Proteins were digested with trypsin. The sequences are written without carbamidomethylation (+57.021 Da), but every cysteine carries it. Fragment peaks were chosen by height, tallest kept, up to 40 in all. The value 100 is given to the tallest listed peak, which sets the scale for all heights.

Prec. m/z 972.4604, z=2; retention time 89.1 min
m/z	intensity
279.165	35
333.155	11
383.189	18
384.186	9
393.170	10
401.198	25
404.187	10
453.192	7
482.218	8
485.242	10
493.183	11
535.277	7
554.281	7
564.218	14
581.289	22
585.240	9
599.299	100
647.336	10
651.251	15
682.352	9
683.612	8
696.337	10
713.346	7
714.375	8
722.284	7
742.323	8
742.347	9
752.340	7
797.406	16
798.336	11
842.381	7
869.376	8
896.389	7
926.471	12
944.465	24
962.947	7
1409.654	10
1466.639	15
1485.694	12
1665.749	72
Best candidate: GITEPTPTFSACFGQAFL - 0.99
Precursor error: -3.7 ppm
Intensity explained: 67%
Bonds covered: 9 of 17
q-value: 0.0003
Specificity: one end was not made by the enzyme
Fragment annotation: 279.165 is y2, 333.155 is int. FGQ, 383.189 is b4-H2O, 401.198 is b4, 404.187 is int. FGQA, 493.183 is int. CFGQ, 535.277 is y5, 581.289 is b6-H2O, 599.299 is b6, 682.352 is y6, 797.406 is b8, 842.381 is y7, 896.389 is y8-NH3, 926.471 is b9-H2O, 944.465 is b9, 1409.654 is b13, 1466.639 is b14, 1665.749 is b16